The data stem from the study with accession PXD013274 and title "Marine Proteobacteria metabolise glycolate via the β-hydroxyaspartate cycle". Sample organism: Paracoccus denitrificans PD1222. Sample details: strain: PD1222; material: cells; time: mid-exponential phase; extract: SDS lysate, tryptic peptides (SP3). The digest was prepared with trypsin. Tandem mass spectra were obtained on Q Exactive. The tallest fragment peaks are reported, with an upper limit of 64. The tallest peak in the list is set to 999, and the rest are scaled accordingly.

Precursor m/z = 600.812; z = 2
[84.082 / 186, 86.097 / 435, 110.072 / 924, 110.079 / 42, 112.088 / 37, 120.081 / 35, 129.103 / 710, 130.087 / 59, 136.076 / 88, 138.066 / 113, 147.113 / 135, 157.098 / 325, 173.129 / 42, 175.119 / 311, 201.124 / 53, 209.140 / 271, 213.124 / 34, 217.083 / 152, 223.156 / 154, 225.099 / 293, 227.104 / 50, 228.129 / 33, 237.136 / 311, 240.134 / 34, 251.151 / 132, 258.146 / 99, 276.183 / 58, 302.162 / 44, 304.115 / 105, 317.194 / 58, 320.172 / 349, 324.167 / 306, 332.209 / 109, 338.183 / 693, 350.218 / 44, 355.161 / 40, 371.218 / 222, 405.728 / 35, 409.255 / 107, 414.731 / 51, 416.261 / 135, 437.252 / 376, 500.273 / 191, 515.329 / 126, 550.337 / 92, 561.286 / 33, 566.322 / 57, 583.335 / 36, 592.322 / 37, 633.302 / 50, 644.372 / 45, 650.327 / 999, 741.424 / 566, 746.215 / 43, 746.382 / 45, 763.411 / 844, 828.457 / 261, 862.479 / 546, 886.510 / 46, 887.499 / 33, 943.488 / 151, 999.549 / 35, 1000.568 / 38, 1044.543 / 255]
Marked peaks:
- R-NH3 immonium, 112.09
- a2, 129.10
- b2, 157.10
- y1, 175.12
- b3-H2O, 240.13
- b3, 258.15
- internal-TDS, 304.12
- y3, 317.19
- b4-H2O, 355.16
- y7²⁺, 371.22
- y8-H2O²⁺, 405.73
- y8²⁺, 414.73
- y4, 416.26
- y5, 515.33
- y6, 644.37
- y7, 741.42
- y8, 828.46
- y9, 943.49
- y10, 1044.54
Top hit: GVTDSPEVVAAR, probability 0.99
Elemental formula: C50H85N15O19
Calculated mass: 1199.6146 Da
Intensity explained: 29%
Source protein: OmpA/MotB domain protein (Pden_0626, A1AZP4)
Protein positions: 632-643
Taxon: Paracoccus denitrificans
Observed mass: 1199.609 Da
Residues whose order the peaks leave open: G1-V2
Looks chimeric with: ISHVLPTYNR (2+, m/z 600.33): b2 201.12, b3 338.18, b4 437.25, b5 550.34, y5 650.33, y6 763.41, y7 862.48